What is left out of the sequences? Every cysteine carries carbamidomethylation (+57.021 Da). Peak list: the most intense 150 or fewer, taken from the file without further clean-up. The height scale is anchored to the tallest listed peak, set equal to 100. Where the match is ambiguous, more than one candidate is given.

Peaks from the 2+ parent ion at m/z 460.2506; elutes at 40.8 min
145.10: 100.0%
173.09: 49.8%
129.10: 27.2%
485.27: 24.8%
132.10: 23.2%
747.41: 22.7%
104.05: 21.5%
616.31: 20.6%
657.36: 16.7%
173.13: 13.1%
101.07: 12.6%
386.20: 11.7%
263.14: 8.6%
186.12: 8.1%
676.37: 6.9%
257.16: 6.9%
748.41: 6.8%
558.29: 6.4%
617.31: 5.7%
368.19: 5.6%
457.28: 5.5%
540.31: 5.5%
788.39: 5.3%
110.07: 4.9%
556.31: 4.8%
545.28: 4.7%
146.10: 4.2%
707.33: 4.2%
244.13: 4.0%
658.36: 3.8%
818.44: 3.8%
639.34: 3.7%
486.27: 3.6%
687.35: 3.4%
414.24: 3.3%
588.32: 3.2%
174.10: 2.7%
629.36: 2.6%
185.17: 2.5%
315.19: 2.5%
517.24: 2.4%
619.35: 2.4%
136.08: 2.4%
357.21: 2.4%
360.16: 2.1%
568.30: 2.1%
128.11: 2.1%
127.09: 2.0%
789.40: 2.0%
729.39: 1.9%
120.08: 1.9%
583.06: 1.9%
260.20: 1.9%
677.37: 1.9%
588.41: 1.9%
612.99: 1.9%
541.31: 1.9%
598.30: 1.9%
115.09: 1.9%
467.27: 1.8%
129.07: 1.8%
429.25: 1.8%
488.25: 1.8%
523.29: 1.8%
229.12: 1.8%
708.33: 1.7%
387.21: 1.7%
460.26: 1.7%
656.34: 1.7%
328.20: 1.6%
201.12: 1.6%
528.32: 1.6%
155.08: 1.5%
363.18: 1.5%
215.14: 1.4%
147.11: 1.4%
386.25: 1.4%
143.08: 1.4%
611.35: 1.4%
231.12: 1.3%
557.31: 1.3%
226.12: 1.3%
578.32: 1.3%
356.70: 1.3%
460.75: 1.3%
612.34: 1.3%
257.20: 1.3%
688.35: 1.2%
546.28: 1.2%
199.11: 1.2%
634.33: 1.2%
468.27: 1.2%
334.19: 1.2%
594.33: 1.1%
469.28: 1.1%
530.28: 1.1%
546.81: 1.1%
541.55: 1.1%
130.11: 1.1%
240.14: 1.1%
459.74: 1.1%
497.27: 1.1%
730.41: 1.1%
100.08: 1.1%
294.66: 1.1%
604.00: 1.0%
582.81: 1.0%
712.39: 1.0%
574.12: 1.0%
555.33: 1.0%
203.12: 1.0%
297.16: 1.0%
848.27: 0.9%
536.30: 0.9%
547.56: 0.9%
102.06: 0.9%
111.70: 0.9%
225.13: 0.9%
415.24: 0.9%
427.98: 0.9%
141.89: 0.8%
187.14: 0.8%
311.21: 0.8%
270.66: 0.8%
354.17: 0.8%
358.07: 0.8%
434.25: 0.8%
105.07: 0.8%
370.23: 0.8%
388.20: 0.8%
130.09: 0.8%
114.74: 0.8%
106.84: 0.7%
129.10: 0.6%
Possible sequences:
1. TAAGKEVML	confident, 99%
Modifications: none
Explained intensity: 61%
Backbone bonds with an ion: 8 of 8
From protein: ATP synthase F(1) complex subunit gamma, mitochondrial (ATP5F1C, P36542)
Location: 122-130
Stretches of unproven order: none
Labelled peaks:
y1: 132.10
y2: 263.14
y5: 619.35
y6: 676.37
y7: 747.41
y8: 818.44
b2: 173.09
b3: 244.13
b5: 429.25
b6: 558.29
b7: 657.36
b8: 788.39
y7-H2O: 729.39
b2-H2O: 155.08
b3-H2O: 226.12
b7-H2O: 639.34
a2: 145.10
a7: 629.36
internal AG-CO: 101.07
internal AA-CO: 115.09
internal AG: 129.07
internal AA: 143.08
internal GK: 186.12
internal EV-CO: 201.12
internal VM-CO: 203.12
internal EV: 229.12
internal VM: 231.12
internal AGK: 257.16
internal AAGK: 328.20
internal KEV: 357.21
internal EVM: 360.16
internal AGKE: 386.20
internal GKEV: 414.24
internal KEVM: 488.25
immonium E: 102.06
immonium M: 104.05
a2 isotope: 146.10
b2 isotope: 174.10
internal AGKE isotope: 387.21
internal GKEV isotope: 415.24
b7 isotope: 658.36
y6 isotope: 677.37
y7 isotope: 748.41
b8 isotope: 789.40

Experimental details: The sample material stems from Homo sapiens. The sample: material: prefrontal cortex, sarkosyl-insoluble filament extract; clinical group: FTLD-TDP type C; extract: sarkosyl-insoluble, chymotrypsin digest; fraction: 3. The enzyme used for digestion was chymotrypsin. The peptide ions were fragmented by HCD; the mass spectrometer was Q Exactive Plus.